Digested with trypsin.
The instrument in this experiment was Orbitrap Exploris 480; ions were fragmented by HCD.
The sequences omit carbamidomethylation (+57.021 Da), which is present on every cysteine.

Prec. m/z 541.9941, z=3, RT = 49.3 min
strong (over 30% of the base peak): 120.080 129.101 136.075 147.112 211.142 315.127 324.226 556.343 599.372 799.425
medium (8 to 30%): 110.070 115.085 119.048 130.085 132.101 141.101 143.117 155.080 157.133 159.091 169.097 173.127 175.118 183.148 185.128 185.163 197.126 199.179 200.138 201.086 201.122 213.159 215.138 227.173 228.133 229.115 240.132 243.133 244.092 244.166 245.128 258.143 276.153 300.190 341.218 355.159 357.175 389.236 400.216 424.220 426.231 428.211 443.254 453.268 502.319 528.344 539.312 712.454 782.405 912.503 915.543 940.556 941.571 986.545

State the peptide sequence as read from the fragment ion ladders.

For the precursor at m/z 541.9941 in charge state 3+, the neutral mass is 1622.960 Da.

y series, reading in from the C-terminus, initial value water plus a proton (19.018):
y1 147.112: +128.094 = K
y2 276.153: +129.041 = E
y3 389.236: +113.083 = L/I
y4 502.319: +113.083 = L/I
y5 599.372: +97.053 = P
y6 712.454: +113.082 = L/I
y8 940.556: +228.102 = a gap that could be D + L/I, or E + V, or M + P, or N + N
Last y ion to MH+: 683.41 = a stretch of undetermined residues

b series (read from the N-terminus; start 1.007, a proton):
b? 443.254: +442.247 = a stretch of undetermined residues
b? 556.343: +113.089 = L/I
b? 799.425: +243.082 = a gap that could be D + Q, or E + N, or G + W
b? 912.503: +113.078 = L/I

The complement of y 940.556 lies 128.08 from b 556.343: Q
The complement of y 940.556 lies 115.01 from b 799.425: D

These singly charged ions give only part of the sequence: {442.247}LQDLLPLLEK. Leu and Ile weigh the same, so both are written L.

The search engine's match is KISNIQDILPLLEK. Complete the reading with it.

The gap of 442.247 is KISN, calculated 442.254.
Total: 1622.961 Da calculated, 1622.960 Da from the precursor.

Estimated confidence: confident
Annotation: 129.10 y(1)-H2O, 130.09 y(1)-NH3, 147.11 y(1), 258.14 y(2)-H2O, 276.15 y(2), 300.19 y(5)++, 324.23 int ILP, 357.18 int IQD, 389.24 y(3), 400.22 b(7)++, 426.23 b(4)-NH3, 443.25 b(4), 453.27 int PLLE, 502.32 y(4), 528.34 a(5), 539.31 b(5)-NH3, 556.34 b(5), 599.37 y(5), 712.45 y(6), 782.41 b(7)-NH3, 799.43 b(7), 912.50 b(8), 940.56 y(8)